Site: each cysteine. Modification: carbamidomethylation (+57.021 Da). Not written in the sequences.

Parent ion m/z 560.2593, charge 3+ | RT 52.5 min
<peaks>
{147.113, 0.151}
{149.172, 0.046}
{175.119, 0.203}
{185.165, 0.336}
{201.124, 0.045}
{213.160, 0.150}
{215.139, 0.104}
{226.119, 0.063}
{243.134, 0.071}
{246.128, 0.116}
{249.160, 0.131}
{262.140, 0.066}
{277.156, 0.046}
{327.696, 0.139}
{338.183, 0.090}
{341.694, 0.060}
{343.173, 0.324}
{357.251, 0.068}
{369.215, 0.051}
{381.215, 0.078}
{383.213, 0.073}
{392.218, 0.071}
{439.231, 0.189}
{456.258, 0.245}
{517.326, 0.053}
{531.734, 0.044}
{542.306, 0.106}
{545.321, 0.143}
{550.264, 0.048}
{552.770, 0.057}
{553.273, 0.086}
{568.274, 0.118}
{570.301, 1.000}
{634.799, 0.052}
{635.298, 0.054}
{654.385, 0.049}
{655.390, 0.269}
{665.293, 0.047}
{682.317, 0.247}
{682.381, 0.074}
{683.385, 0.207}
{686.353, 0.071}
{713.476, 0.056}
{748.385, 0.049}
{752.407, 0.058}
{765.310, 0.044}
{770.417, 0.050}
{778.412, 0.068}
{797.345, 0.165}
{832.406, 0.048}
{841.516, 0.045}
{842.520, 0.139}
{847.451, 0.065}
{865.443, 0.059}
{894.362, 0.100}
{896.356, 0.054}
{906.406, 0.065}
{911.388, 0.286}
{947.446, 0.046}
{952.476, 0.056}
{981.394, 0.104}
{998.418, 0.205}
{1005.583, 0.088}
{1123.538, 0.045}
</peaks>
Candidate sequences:
- FRIQHTMEENMDK 0.90
Intensity explained: 13% | Bond coverage: 6 of 12 | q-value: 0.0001 | Protein: Pyruvate synthase (nifJ, D5RD18) | Position in protein: 898-910 | Species: Fusobacterium nucleatum | Order taken from the database: F1-Q4, E8-M11
Interpreted peaks:
  147.113 y1
  262.140 y2
  341.694 b5++
  383.213 b6-H2O++
  392.218 b6++
  517.326 a4
  545.321 b4
  634.799 b10-H2O++
  635.298 b10-H2O++ isotope
  654.385 a5
  682.381 b5
  765.310 y6
  896.356 y7
Further peaks fit a co-eluting peptide: RADLNLSNDNETYR (3+), giving y1 175.119, y2 338.183, b3 343.173, y3 439.231, b4 456.258, y4 568.274, b5 570.301, y5 682.317, b6 683.385, b7 770.417, y6 797.345, y7 911.388, y8 998.418

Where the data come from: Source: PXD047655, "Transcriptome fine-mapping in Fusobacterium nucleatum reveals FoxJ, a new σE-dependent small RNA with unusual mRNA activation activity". organism=Fusobacterium nucleatum subsp. nucleatum ATCC 23726. Conditions of this sample: strain: ATCC 23726; material: cells; genome: NZ_CP028109.1. Proteolysis: trypsin. Fragment spectra were generated by HCD and measured on Orbitrap Fusion.